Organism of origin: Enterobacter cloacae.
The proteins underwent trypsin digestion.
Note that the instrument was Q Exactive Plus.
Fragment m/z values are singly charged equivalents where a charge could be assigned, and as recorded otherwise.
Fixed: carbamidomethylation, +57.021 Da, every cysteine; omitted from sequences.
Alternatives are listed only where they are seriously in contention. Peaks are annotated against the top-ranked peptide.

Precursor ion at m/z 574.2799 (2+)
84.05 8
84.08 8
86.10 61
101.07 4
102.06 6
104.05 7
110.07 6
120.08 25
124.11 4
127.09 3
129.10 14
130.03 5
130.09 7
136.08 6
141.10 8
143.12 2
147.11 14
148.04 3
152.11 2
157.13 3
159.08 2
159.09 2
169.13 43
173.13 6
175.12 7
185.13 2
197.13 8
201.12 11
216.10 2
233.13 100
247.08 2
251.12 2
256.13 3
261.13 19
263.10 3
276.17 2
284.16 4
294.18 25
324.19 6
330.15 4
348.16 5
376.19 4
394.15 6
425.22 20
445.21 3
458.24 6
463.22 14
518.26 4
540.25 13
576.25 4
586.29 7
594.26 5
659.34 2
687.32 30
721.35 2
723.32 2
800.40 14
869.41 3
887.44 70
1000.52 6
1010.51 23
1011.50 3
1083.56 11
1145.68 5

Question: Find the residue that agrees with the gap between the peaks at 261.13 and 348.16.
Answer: gap=87.03; residue=serine (S); residue mass=87.03

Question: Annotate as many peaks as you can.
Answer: 147.11 y1+ +K, 294.18 y2+ +F, 425.22 y3+ +M, 540.25 y4+ +D, 687.32 y5+ +F, 800.40 y6+ +I, 887.44 y7+ +S, 1000.52 y8+ +I, 261.13 b2+ +M(ox)I, 348.16 b3+ +S, 129.10 y1-H2O+, 130.09 y1-NH3+, 276.17 y2-H2O+, 197.13 b2-CH4SO+, 284.16 b3-CH4SO+, 330.15 b3-H2O+, 659.34 b6-CH4SO+, 233.13 a2+, 173.13 internal IS-CO, 201.12 internal IS, 247.08 internal DM, 263.10 internal FD, 376.19 internal IFD, 394.15 internal FDM, 463.22 internal SIFD, 84.08 Imm-K-NH3, 86.10 Imm-L/I, 104.05 Imm-M, 120.08 Imm-F

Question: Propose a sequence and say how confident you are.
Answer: M(ox)ISIFDMFK (99%)